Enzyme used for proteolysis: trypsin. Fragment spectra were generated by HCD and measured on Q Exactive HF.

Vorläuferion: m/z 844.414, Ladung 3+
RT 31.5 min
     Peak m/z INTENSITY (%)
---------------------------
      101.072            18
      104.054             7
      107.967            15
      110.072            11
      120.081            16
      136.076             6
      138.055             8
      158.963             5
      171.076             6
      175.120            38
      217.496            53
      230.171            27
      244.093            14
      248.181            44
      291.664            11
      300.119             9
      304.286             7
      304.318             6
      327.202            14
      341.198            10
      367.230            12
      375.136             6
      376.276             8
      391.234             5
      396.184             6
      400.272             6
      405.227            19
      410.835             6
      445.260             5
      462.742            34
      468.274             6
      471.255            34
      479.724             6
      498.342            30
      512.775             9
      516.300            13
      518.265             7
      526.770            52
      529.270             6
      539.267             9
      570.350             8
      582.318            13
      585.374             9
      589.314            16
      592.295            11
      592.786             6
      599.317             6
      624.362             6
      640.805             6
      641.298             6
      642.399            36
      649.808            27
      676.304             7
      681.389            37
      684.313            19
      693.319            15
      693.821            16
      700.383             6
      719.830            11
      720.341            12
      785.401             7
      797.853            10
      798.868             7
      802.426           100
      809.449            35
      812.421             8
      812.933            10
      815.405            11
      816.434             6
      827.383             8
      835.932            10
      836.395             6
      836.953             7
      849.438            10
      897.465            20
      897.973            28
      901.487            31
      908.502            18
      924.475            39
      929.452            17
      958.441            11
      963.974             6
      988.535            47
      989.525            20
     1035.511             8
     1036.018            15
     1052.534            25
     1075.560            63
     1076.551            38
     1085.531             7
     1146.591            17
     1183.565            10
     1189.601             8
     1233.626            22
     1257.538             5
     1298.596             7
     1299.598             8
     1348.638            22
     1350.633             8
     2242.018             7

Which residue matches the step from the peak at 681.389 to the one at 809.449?
Subtraction gives 128.060, which matches the residue mass of glutamine (Q) (128.059).

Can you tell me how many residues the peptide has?
The peptide is 21 residues long.

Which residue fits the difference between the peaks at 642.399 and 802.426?
Measured gap 160.027 versus residue mass 160.031: a match to cysteine (C) with carbamidomethylation.

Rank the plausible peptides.
- [TMT6plex]-HTNVQDQMDSASSVC[Carbamidomethyl]GSPLIR (very strong)

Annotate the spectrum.
imm. Q (101.072); imm. M (104.054); imm. H (110.072); y1 (175.120); intact tag (230.171); internal-QD (244.093); b3^2 (291.664); b4^2 (341.198); b1 (367.230); internal-DQM (375.136); b5^2 (405.227); b6^2 (462.742); b2 (468.274); y4 (498.342); b7^2 (526.770); b3 (582.318); y5 (585.374); b8^2 (592.295); b9-H2O^2 (640.805); b9-NH3^2 (641.298); y6 (642.399); b9^2 (649.808); b4 (681.389); b10-H2O^2 (684.313); b10^2 (693.319); b10^2 isotope (693.821); b11-H2O^2 (719.830); y7-NH3 (785.401); y7 (802.426); b5 (809.449); y8 (901.487); b6 (924.475); y9 (988.535); b7-NH3 (1035.511); b7 (1052.534); y10 (1075.560); y11 (1146.591); b8 (1183.565); y12 (1233.626); b9 (1298.596); b9 isotope (1299.598)

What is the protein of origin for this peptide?
Sorting nexin-16 (Snx16, P57769), residues 54 to 74; number of other genes with the same peptide: 1.

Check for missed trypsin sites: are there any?
Missed cleavages: none.

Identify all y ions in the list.
y1, y4, y5, y6, y7, y8, y9, y10, y11 and y12.

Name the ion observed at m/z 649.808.
The signal at m/z 649.808 is annotated b9^2: the first 9 residues (HTNVQDQMD), charge 2+.